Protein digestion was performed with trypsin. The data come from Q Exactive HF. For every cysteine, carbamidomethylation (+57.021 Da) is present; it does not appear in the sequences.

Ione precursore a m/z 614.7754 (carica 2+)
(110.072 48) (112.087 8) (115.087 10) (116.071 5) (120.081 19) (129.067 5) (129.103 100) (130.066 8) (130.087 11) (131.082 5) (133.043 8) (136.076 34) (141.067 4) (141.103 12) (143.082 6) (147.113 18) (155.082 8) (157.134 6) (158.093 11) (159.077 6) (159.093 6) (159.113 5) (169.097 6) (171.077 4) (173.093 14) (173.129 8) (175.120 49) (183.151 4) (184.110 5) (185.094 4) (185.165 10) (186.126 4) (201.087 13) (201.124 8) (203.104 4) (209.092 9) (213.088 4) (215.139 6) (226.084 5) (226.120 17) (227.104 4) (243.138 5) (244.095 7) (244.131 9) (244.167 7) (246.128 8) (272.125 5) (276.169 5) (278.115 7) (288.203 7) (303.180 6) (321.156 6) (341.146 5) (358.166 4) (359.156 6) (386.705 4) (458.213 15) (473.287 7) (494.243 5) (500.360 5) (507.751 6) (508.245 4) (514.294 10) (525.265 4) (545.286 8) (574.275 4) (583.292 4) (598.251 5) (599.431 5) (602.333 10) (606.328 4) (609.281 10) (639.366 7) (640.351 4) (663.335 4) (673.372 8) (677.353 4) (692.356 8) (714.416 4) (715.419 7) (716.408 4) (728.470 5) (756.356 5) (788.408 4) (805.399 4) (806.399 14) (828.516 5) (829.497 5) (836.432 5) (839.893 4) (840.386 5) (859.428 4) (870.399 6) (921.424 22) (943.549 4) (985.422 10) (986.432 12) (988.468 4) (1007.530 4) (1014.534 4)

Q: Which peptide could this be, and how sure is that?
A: DKDNFWM[Oxidation]TR
Probability correct: 99%

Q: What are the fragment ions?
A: R-NH3 immonium at 112.087, F immonium at 120.081, y1-NH3 at 158.093, W immonium at 159.093, y1 at 175.120, b2-H2O at 226.120, b2-NH3 at 227.104, b2 at 244.131, y2 at 276.169, b3-H2O at 341.146, b3 at 359.156, y4-CH4SO at 545.286, y4 at 609.281, y5-CH4SO at 692.356, y5 at 756.356, y6-CH4SO at 806.399, y6 at 870.399, y7-CH4SO at 921.424, y7 at 985.422, y7 isotope at 986.432

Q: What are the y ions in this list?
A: y1, y2, y4, y5, y6 and y7.

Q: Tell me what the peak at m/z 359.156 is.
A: The peak at m/z 359.156 comes from b3, that is, the first 3 residues (DKD), charge 1+.

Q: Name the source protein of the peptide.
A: Actin-related protein 2 (ACTR2, P61160), residues 367 to 375.